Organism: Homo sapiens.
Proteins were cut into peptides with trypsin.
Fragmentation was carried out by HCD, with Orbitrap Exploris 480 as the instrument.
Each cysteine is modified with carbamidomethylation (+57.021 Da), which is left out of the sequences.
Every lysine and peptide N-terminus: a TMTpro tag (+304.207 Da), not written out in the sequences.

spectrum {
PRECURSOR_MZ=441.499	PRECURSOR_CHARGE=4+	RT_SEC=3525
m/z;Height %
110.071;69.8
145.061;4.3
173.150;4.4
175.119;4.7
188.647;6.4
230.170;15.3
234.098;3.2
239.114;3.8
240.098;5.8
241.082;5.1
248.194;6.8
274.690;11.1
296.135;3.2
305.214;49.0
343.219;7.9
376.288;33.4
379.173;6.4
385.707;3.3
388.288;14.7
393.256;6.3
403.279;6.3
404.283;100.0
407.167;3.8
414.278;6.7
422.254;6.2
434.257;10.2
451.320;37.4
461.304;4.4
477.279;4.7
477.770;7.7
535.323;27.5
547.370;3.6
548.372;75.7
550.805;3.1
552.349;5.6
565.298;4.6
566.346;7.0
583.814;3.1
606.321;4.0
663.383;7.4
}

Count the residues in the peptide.
Peptide length = 10 residues.

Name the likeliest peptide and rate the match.
VMQEQGTHPK 0.99

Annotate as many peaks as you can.
* 451.320 = y1 +K
* 548.372 = y2 +P
* 274.690 = y2(2+)
* 343.219 = y3(2+) +H
* 422.254 = y5(2+) +GT
* 550.805 = y7(2+) +EQ
* 404.283 = b1 +V
* 535.323 = b2 +M
* 663.383 = b3 +Q
* 477.279 = y6-H2O(2+)
* 477.770 = y6-NH3(2+)
* 606.321 = y8-NH3(2+)
* 376.288 = a1
* 239.114 = internal TH
* 296.135 = internal GTH
* 110.071 = imm H
* 305.214 = whole tag